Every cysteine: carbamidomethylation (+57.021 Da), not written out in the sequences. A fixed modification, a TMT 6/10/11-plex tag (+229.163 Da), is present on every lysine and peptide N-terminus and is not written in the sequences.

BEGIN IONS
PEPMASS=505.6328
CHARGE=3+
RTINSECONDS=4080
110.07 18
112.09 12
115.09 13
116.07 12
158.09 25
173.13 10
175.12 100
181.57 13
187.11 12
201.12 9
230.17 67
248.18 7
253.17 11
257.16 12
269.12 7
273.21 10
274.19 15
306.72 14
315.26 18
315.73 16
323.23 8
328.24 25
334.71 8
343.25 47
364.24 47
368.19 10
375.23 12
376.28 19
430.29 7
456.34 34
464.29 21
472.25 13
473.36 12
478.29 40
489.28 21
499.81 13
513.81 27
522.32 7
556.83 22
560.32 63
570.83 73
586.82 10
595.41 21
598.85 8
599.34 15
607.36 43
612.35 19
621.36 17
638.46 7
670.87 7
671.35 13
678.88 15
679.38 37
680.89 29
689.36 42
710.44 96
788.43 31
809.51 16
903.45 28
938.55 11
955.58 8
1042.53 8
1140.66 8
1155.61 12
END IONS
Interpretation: ILRDVEANTVR
Conf.: 0.99
PTMs: only the fixed ones; Chemical formula: C62[13C]4H116N19[15N]O20; Bond coverage: 10 of 10; Measured neutral mass: 1513.877 Da; Residues whose order the peaks leave open: none
Peak annotations: 175.12 -> y1, 274.19 -> y2, 375.23 -> y3, 489.28 -> y4, 560.32 -> y5, 689.36 -> y6, 788.43 -> y7, 903.45 -> y8, 586.82 -> y10++, 343.25 -> b1, 456.34 -> b2, 306.72 -> b3++, 364.24 -> b4++, 955.58 -> b6, 478.29 -> b6++, 513.81 -> b7++, 1140.66 -> b8, 570.83 -> b8++, 621.36 -> b9++, 158.09 -> y1-NH3, 257.16 -> y2-NH3, 472.25 -> y4-NH3, 671.35 -> y6-H2O, 1042.53 -> y9-NH3, 1155.61 -> y10-NH3, 595.41 -> b3-NH3, 710.44 -> b4-NH3, 809.51 -> b5-NH3, 938.55 -> b6-NH3, 612.35 -> b9-H2O++, 315.26 -> a1, 173.13 -> TV-CO internal, 201.12 -> TV internal, 112.09 -> immonium R-NH3, 230.17 -> tag ion

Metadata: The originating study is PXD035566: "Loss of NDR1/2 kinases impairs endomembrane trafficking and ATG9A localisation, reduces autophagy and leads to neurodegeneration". Material from Mus musculus was analysed. The peptides come from proteins digested with trypsin. Spectra were acquired by HCD fragmentation; the instrument was Orbitrap Eclipse.